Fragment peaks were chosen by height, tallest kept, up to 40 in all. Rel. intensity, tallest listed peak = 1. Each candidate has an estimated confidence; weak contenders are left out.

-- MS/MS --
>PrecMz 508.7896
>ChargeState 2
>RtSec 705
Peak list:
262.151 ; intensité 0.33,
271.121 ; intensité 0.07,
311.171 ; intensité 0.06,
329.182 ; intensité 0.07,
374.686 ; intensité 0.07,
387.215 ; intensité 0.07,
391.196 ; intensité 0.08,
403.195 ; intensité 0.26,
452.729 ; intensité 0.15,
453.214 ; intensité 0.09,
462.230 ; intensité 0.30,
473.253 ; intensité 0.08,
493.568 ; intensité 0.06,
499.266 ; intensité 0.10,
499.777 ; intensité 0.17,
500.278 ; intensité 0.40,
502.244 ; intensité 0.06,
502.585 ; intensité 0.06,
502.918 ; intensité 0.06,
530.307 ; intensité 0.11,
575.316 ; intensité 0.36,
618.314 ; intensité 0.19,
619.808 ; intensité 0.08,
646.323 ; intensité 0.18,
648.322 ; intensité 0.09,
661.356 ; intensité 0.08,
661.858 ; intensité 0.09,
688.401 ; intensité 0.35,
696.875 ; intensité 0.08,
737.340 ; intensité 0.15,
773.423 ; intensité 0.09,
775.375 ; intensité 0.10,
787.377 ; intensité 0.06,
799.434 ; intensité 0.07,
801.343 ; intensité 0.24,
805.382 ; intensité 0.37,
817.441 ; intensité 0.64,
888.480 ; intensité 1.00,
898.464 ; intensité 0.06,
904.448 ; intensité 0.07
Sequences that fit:
- KAELLAESR | 99%
Monoisotopic mass: 1015.5662 Da
Precursor error: -1.5 ppm
Matched intensity: 52%
Bonds covered: 7 of 8
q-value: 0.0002
Taxon: Myxococcus xanthus
Observed mass: 1015.565 Da
Fragment annotation: y2 (262.151) | b3-H2O (311.171) | b3 (329.182) | y3 (391.196) | y4 (462.230) | precursor-NH3++ (500.278) | y5 (575.316) | y6 (688.401) | y7-H2O (799.434) | y7 (817.441) | y8 (888.480)

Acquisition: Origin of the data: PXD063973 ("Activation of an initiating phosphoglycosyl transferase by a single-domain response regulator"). Sample source (organism): Myxococcus xanthus DK 1622. Sample conditions: strain: DK1622 background; material: cells. Proteins were cut into peptides with trypsin. Fragmentation by HCD; spectra measured on Orbitrap Exploris 480.